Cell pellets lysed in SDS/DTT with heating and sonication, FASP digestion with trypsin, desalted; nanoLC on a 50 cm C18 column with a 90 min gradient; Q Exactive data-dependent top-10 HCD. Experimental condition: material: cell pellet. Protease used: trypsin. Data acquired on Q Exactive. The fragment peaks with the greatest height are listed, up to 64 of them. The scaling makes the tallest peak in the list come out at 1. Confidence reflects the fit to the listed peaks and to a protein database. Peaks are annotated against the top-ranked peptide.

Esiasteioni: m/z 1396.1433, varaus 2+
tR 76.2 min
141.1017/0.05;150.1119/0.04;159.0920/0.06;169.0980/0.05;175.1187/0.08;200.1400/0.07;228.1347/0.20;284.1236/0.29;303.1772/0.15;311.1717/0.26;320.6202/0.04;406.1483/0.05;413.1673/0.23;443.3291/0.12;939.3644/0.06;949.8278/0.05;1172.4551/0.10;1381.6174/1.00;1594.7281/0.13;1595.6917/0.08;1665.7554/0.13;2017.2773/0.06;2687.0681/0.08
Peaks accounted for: y1 at 175.12 | y2 at 303.18 | y11 at 1381.62 | y14 at 1594.73 | y15 at 1665.76 | b2 at 228.13 | b3-18 at 311.17 | a2 at 200.14 | int. AP-28 at 141.10 | int. AP at 169.10 | int. PAD at 284.12 | int. PADE at 413.17 | W immonium at 159.09
Candidate peptides:
  NLTAPADEWQAGGVPLTMMMNMEQR	good, 90%
Mods: none
Calculated monoisotopic mass: 2790.2598 Da
Precursor error: +4.4 ppm
Bonds covered: 6 of 24
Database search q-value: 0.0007
Measured neutral mass: 2790.272 Da